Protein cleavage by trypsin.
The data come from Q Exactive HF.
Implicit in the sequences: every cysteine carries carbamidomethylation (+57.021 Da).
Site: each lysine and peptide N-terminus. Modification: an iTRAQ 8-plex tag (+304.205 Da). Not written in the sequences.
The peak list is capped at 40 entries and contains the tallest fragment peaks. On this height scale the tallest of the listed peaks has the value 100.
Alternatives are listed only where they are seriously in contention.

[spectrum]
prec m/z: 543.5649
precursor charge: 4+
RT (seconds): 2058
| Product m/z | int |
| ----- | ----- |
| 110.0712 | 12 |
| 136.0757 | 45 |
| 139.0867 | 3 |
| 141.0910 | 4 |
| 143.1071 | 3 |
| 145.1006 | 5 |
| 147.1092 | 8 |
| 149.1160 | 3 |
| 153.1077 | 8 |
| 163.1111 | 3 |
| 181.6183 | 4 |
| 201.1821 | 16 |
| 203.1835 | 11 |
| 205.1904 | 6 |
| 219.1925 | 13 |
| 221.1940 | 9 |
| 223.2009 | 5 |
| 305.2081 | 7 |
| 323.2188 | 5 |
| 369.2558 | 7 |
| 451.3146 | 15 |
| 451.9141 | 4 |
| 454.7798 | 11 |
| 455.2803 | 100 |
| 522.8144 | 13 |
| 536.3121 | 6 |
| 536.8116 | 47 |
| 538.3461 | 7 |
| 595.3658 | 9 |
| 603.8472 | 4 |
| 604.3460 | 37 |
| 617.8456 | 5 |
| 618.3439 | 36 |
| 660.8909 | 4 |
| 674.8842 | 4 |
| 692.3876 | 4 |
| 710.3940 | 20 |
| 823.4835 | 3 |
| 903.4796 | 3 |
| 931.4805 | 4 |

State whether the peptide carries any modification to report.
Yes, this peptide carries deamidation on N8.

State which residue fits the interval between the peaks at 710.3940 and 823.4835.
Gap of 113.0895 observed, consistent with residue mass 113.0841 for leucine or isoleucine (L/I).

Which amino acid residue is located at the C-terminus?
The residue is lysine (K).

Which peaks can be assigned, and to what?
451.3146 (y1 +K); 538.3461 (y2 +S); 595.3658 (y3 +G); 710.3940 (y4 +N[Deamidated]); 823.4835 (y5 +I); 369.2558 (b1^2 +K); 455.2803 (b3^2 +GD); 536.8116 (b4^2 +Y); 618.3439 (b5^2 +Y); 674.8842 (b6^2 +I); 692.3876 (y4-H2O); 136.0757 (immonium Y); 305.2081 (tag ion)

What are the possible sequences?
KGDYYIIN[Deamidated]GSK
Est. probability: 0.99

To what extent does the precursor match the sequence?
The m/z calculates to 543.5673, so the error is -4.5 ppm.